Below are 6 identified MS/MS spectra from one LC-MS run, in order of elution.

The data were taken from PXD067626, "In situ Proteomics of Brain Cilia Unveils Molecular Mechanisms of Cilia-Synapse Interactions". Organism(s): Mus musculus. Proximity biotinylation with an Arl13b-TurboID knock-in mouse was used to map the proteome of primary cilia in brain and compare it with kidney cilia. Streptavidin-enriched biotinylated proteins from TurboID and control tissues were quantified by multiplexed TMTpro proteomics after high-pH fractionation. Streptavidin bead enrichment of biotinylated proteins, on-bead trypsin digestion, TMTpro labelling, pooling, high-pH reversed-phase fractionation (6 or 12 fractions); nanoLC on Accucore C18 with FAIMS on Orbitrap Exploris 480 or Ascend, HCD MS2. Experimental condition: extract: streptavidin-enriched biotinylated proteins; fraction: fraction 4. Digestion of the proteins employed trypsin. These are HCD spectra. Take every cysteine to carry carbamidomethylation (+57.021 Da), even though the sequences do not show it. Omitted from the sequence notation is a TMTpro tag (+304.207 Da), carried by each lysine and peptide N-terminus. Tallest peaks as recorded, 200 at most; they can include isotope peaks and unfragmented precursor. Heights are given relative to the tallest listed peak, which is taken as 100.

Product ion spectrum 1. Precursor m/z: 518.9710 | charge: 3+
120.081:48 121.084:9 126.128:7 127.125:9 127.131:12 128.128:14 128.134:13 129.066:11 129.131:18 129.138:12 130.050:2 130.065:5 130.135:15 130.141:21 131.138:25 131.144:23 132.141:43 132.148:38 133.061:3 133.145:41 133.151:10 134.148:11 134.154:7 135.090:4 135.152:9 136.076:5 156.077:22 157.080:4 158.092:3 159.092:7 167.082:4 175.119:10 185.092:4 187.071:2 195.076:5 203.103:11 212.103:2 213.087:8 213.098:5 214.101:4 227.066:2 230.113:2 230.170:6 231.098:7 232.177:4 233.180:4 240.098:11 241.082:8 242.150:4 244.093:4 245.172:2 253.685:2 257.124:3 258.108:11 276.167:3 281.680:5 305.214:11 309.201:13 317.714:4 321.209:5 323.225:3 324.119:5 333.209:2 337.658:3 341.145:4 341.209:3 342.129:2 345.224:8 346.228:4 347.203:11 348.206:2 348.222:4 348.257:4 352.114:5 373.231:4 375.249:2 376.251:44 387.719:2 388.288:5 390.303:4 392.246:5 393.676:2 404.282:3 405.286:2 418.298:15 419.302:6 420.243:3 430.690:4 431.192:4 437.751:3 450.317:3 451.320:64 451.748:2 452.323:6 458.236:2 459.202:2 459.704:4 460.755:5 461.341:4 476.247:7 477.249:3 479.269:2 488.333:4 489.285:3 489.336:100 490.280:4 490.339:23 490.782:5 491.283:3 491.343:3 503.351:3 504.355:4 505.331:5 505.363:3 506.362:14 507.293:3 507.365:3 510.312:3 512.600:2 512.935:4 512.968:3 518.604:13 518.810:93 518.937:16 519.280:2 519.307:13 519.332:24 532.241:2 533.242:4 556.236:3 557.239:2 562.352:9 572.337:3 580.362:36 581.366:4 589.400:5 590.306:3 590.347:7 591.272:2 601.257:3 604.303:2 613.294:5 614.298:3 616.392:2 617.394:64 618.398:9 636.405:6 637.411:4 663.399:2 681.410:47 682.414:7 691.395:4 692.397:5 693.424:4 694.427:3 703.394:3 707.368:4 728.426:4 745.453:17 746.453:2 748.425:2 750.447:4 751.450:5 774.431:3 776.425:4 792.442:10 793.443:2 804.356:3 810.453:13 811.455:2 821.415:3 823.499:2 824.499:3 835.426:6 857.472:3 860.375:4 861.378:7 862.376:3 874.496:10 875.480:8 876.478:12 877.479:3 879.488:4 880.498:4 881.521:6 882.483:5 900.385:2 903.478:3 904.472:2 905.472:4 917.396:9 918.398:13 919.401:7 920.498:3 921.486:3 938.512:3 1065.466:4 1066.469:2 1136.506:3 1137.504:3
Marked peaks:
451.320 y_1 +K
580.362 y_2 +E
681.410 y_3 +T
341.209 y_3^2
810.453 y_4 +E
938.512 y_5 +Q
376.251 b_1 +A
489.336 b_2 +L
617.394 b_3 +Q
745.453 b_4 +Q
874.496 b_5 +E
562.352 y_2-18
281.680 y_2-18^2
663.399 y_3-18
792.442 y_4-18
920.498 y_5-18
921.486 y_5-17
460.755 y_5-18^2
728.426 b_4-17
857.472 b_5-17
348.257 a_1
461.341 a_2
589.400 a_3
512.968 precursor-18^3
203.103 internal ET-28
213.087 internal ET-18
230.113 internal QE-28
231.098 internal ET
240.098 internal QE-18
242.150 internal LQ
257.124 internal QQ
258.108 internal QE
305.214 intact tag
126.128 reporter
127.125 reporter
127.131 reporter
128.128 reporter
128.134 reporter
129.131 reporter
129.138 reporter
130.135 reporter
130.141 reporter
131.138 reporter
131.144 reporter
132.141 reporter
132.148 reporter
133.145 reporter
133.151 reporter
134.148 reporter
134.154 reporter
135.152 reporter
452.323 y_1 13C
490.339 b_2 13C
491.343 b_2 13C2
581.366 y_2 13C
618.398 b_3 13C
682.414 y_3 13C
746.453 b_4 13C
793.443 y_4-18 13C
811.455 y_4 13C
Rank 1: ALQQETEK
Confidence: 99%
Also possible: none
Modifications: only the fixed ones | Protein match: Microtubule-actin cross-linking factor 1, isoforms 1/2/3/4 (Macf1, Q9QXZ0) | Protein positions: 3692-3699 | Order not fixed by the main ion series: none

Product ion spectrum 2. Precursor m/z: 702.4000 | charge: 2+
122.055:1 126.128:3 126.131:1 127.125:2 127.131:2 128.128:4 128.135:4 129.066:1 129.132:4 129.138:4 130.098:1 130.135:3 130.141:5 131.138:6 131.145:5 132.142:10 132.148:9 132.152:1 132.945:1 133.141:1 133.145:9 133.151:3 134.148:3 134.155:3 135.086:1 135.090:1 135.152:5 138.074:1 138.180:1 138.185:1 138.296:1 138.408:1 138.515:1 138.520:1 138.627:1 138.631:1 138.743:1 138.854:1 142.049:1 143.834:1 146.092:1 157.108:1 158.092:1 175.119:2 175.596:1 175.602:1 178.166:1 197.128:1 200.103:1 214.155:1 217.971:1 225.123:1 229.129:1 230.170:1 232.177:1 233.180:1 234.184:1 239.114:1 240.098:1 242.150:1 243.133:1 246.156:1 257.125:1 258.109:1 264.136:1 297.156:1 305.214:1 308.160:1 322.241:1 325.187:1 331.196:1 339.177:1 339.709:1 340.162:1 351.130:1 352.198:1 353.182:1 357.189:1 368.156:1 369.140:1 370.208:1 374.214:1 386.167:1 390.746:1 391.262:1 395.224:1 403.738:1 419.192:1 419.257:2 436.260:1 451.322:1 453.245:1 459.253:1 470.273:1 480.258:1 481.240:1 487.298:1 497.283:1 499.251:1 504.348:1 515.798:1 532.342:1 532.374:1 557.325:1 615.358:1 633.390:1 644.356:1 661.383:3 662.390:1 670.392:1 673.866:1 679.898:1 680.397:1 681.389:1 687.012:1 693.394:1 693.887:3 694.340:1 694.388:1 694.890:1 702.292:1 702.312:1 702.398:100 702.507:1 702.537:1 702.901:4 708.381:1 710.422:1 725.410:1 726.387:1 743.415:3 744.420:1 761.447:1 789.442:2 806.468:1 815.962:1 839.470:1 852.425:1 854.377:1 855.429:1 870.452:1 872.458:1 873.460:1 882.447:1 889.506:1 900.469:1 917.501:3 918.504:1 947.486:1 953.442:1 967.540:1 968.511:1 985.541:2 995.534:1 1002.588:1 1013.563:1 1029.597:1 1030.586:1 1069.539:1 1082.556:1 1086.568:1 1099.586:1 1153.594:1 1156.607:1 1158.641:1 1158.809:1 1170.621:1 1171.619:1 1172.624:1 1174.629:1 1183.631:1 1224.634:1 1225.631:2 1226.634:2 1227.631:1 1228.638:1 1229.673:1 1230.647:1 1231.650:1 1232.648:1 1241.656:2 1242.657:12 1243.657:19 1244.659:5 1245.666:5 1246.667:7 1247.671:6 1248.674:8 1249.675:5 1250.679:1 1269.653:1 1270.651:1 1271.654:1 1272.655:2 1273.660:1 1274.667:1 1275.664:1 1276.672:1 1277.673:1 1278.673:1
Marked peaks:
175.119 y_1 +R
246.156 y_2 +A
374.214 y_3 +Q
487.298 y_4 +I
615.358 y_5 +Q
743.415 y_6 +Q
872.458 y_7 +E
985.541 y_8 +L
419.257 b_1 +N
532.342 b_2 +L
661.383 b_3 +E
789.442 b_4 +Q
917.501 b_5 +Q
1030.586 b_6 +I
1158.641 b_7 +Q
1229.673 b_8 +A
157.108 y_1-18
158.092 y_1-17
229.129 y_2-17
357.189 y_3-17
470.273 y_4-17
726.387 y_6-17
855.429 y_7-17
967.540 y_8-18
968.511 y_8-17
644.356 b_3-17
900.469 b_5-17
1013.563 b_6-17
391.262 a_1
504.348 a_2
633.390 a_3
761.447 a_4
889.506 a_5
1002.588 a_6
693.394 precursor-18^2
693.887 precursor-17^2
702.398 precursor^2
368.156 internal EQQ-18
370.208 internal QQI
386.167 internal EQQ
499.251 internal LEQQ
305.214 intact tag
126.128 reporter
126.131 reporter
127.125 reporter
127.131 reporter
128.128 reporter
128.135 reporter
129.132 reporter
129.138 reporter
130.135 reporter
130.141 reporter
131.138 reporter
131.145 reporter
132.142 reporter
132.148 reporter
132.152 reporter
133.141 reporter
133.145 reporter
133.151 reporter
134.148 reporter
134.155 reporter
135.152 reporter
662.390 b_3 13C
694.388 precursor-17^2 13C
694.890 precursor-17^2 13C2
702.901 precursor^2 13C
744.420 y_6 13C
873.460 y_7 13C
918.504 b_5 13C
Rank 1: NLEQQIQAR
Confidence: 99%
Also possible: none
Modifications: only the fixed ones | Protein match: Spectrin alpha chain, non-erythrocytic 1 (Sptan1, P16546) | Protein positions: 2307-2315 | Order not fixed by the main ion series: none

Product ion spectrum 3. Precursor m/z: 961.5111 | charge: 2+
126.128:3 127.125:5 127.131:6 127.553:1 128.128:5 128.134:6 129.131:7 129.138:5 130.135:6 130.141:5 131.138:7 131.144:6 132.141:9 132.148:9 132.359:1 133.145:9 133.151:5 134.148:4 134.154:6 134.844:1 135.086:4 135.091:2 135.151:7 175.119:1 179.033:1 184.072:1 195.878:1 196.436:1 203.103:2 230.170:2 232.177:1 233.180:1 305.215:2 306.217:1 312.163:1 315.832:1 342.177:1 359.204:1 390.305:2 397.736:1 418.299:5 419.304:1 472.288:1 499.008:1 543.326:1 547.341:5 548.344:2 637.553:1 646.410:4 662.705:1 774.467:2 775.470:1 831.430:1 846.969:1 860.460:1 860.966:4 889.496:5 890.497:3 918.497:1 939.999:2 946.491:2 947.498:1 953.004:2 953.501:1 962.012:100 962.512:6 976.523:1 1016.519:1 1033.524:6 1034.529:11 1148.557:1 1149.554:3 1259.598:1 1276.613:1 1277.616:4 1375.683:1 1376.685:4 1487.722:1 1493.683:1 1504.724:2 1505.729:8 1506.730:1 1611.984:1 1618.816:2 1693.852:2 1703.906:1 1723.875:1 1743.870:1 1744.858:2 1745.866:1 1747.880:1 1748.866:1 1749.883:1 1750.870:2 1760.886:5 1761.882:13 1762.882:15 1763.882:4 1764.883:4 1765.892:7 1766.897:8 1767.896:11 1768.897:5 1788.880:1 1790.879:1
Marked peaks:
203.103 y_2 +PS
359.204 y_3 +R
472.288 y_4 +L
543.326 y_5 +A
946.491 y_10
1033.524 y_11 +S
1148.557 y_12 +D
1276.613 y_13 +Q
1375.683 y_14 +V
1504.724 y_15 +E
418.299 b_1 +I
547.341 b_2 +E
646.410 b_3 +V
774.467 b_4 +Q
889.496 b_5 +D
976.523 b_6 +S
860.460 b_14^2
342.177 y_3-17
1259.598 y_13-17
390.305 a_1
953.004 precursor-17^2
305.215 intact tag
126.128 reporter
127.125 reporter
127.131 reporter
128.128 reporter
128.134 reporter
129.131 reporter
129.138 reporter
130.135 reporter
130.141 reporter
131.138 reporter
131.144 reporter
132.141 reporter
132.148 reporter
133.145 reporter
133.151 reporter
134.148 reporter
134.154 reporter
135.151 reporter
419.304 b_1 13C
548.344 b_2 13C
775.470 b_4 13C
890.497 b_5 13C
947.498 y_10 13C
953.501 precursor-17^2 13C
Rank 1: IEVQDSSGGTTALRPS
Confidence: 99%
Also possible: none
Modifications: only the fixed ones | Protein match: DNA damage-binding protein 1 (Ddb1, Q3U1J4) | Protein positions: 740-755 | Order not fixed by the main ion series: S7-T11, P15-S16

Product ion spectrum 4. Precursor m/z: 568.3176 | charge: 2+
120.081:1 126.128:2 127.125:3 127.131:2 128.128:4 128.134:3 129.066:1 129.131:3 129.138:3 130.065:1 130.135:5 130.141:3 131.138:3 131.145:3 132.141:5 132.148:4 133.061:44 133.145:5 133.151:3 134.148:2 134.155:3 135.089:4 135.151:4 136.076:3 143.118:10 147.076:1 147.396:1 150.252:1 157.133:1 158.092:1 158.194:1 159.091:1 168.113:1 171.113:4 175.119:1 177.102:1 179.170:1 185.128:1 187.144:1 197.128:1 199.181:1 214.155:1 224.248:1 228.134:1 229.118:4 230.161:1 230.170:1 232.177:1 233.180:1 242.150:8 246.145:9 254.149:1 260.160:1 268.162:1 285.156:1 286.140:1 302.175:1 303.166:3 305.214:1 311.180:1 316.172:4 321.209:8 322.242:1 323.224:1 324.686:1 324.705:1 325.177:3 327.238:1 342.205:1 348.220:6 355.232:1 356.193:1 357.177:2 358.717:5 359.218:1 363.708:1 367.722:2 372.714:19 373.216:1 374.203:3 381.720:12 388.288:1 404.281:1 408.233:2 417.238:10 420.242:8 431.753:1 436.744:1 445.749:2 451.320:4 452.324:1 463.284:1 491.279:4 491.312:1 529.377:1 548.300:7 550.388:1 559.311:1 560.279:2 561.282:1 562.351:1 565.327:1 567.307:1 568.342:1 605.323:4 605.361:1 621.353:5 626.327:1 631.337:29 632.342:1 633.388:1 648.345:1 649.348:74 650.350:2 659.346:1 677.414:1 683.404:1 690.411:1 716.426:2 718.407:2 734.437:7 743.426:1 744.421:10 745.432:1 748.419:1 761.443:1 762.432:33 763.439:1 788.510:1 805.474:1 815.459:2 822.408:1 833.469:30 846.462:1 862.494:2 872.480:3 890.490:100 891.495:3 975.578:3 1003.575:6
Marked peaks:
246.145 y_2 +LN
303.166 y_3 +G
374.203 y_4 +A
420.242 b_1 +D
491.279 b_2 +A
548.300 b_3 +G
649.348 b_4 +T
762.432 b_5 +I
833.469 b_6 +A
890.490 b_7 +G
1003.575 b_8 +L
228.134 y_2-18
229.118 y_2-17
285.156 y_3-18
286.140 y_3-17
356.193 y_4-18
357.177 y_4-17
631.337 b_4-18
744.421 b_5-18
815.459 b_6-18
872.480 b_7-18
463.284 a_2
621.353 a_4
734.437 a_5
805.474 a_6
862.494 a_7
975.578 a_8
559.311 precursor-18^2
129.066 internal AG
143.118 internal GL-28
157.133 internal IA-28
171.113 internal GL
185.128 internal IA
242.150 internal IAG
355.232 internal IAGL
305.214 intact tag
126.128 reporter
127.125 reporter
127.131 reporter
128.128 reporter
128.134 reporter
129.131 reporter
129.138 reporter
130.135 reporter
130.141 reporter
131.138 reporter
131.145 reporter
132.141 reporter
132.148 reporter
133.145 reporter
133.151 reporter
134.148 reporter
134.155 reporter
135.151 reporter
632.342 b_4-18 13C
650.350 b_4 13C
763.439 b_5 13C
891.495 b_7 13C
Rank 1: DAGTIAGLN
Confidence: 99%
Also possible: none
Modifications: only the fixed ones | Order not fixed by the main ion series: none

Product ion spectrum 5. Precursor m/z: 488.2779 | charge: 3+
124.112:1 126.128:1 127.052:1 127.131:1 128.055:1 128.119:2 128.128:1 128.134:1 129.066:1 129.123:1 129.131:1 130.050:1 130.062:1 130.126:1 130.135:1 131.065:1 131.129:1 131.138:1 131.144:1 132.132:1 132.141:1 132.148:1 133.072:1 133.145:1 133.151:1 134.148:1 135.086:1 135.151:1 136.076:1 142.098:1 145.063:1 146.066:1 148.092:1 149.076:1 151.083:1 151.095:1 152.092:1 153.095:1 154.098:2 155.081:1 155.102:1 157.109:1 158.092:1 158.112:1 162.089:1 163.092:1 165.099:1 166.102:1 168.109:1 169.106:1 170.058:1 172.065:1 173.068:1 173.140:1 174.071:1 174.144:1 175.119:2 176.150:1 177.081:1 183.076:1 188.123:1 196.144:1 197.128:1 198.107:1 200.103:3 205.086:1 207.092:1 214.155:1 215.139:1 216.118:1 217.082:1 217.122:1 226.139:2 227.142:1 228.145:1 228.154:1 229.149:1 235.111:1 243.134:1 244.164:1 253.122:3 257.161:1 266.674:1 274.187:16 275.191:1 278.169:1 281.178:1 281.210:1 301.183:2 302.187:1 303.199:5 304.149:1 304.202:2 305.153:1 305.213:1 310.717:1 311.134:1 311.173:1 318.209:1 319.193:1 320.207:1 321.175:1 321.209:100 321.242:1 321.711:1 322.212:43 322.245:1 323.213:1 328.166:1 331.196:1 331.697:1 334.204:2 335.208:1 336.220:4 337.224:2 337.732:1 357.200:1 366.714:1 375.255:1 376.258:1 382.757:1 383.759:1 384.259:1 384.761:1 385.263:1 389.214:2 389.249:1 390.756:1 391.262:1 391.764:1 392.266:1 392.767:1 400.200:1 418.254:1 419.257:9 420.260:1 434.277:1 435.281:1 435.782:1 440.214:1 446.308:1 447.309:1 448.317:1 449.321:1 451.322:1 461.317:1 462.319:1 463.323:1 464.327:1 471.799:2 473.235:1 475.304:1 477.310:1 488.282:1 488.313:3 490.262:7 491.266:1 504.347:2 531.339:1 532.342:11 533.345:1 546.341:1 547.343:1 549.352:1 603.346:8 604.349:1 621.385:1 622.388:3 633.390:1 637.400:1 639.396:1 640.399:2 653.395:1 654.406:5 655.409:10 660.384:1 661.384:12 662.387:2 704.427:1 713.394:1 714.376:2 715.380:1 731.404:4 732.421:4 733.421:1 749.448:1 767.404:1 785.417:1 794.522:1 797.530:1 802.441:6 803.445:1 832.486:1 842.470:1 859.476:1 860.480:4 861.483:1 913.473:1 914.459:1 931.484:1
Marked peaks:
175.119 y_1 +R
274.187 y_2 +V
389.214 y_3 +D
490.262 y_4 +T
603.346 y_5 +I
731.404 y_6 +Q
802.441 y_7 +A
931.484 y_8 +E
419.257 b_1 +N
532.342 b_2 +L
661.384 b_3 +E
732.421 b_4 +A
860.480 b_5 +Q
157.109 y_1-18
158.092 y_1-17
257.161 y_2-17
473.235 y_4-17
713.394 y_6-18
714.376 y_6-17
357.200 y_6-18^2
785.417 y_7-17
913.473 y_8-18
914.459 y_8-17
842.470 b_5-18
391.262 a_1
504.347 a_2
633.390 a_3
704.427 a_4
832.486 a_5
305.213 intact tag
126.128 reporter
127.131 reporter
128.128 reporter
128.134 reporter
129.131 reporter
130.135 reporter
131.138 reporter
131.144 reporter
132.141 reporter
132.148 reporter
133.145 reporter
133.151 reporter
134.148 reporter
135.151 reporter
275.191 y_2 13C
420.260 b_1 13C
491.266 y_4 13C
533.345 b_2 13C
604.349 y_5 13C
662.387 b_3 13C
715.380 y_6-17 13C
733.421 b_4 13C
803.445 y_7 13C
861.483 b_5 13C
Rank 1: NLEAQITDVR
Confidence: 99%
Also possible: none
Modifications: only the fixed ones | Protein match: Keratin, type I cytoskeletal 9 (KRT9, P35527) | Protein positions: 418-427 | Order not fixed by the main ion series: none

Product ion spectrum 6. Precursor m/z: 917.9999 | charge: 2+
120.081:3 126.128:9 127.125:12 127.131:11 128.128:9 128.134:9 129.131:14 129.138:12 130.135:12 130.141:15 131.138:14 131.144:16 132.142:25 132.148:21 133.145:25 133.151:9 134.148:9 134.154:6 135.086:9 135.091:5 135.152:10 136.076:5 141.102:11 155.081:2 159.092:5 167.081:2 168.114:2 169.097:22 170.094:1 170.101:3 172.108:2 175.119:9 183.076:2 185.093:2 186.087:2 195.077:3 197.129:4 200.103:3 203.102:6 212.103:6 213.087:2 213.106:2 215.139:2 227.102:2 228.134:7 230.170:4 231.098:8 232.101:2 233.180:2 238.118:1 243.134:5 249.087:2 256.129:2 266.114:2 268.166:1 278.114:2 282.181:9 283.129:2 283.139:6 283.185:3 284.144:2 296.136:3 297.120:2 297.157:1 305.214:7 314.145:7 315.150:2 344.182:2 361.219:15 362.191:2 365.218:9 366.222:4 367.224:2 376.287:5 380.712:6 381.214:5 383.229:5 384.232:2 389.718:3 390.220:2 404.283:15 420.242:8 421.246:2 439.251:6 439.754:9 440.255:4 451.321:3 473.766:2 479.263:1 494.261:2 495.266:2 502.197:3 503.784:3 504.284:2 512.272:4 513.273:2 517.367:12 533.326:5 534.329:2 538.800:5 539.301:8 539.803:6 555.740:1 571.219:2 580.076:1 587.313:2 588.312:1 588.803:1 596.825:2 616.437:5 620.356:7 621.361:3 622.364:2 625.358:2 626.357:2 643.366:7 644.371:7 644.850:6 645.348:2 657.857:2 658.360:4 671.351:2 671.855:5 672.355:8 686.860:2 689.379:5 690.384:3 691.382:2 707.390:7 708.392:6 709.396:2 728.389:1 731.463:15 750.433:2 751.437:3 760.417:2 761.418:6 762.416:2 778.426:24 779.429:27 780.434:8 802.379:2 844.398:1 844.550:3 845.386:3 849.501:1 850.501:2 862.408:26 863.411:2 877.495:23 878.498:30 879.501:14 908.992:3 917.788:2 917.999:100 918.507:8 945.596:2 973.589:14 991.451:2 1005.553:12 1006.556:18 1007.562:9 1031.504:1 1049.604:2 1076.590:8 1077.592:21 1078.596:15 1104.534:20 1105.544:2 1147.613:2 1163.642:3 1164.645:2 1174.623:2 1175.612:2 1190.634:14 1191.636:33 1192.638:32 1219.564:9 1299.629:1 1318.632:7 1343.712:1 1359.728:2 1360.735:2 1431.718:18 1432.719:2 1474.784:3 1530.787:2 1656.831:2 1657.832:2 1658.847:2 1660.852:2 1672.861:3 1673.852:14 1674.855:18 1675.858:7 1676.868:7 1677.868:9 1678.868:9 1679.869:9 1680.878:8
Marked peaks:
175.119 y_1 +R
361.219 y_3 +SV
862.408 y_8
991.451 y_9 +E
1104.534 y_10 +L
1219.564 y_11 +D
1318.632 y_12 +V
1431.718 y_13 +L
404.283 b_1 +V
517.367 b_2 +L
616.437 b_3 +V
731.463 b_4 +D
844.550 b_5 +L
973.589 b_6 +E
1474.784 b_11
844.398 y_8-18
845.386 y_8-17
376.287 a_1
945.596 a_6
908.992 precursor-18^2
917.999 precursor^2
238.118 internal PGT-18
256.129 internal PGT
502.197 internal PGTMD
305.214 intact tag
126.128 reporter
127.125 reporter
127.131 reporter
128.128 reporter
128.134 reporter
129.131 reporter
129.138 reporter
130.135 reporter
130.141 reporter
131.138 reporter
131.144 reporter
132.142 reporter
132.148 reporter
133.145 reporter
133.151 reporter
134.148 reporter
134.154 reporter
135.152 reporter
863.411 y_8 13C
918.507 precursor^2 13C
1105.544 y_10 13C
1432.719 y_13 13C
Rank 1: VLVDLEPGTMDSVR
Confidence: 99%
Also possible: none
Modifications: only the fixed ones | Order not fixed by the main ion series: P7-D11, S12-V13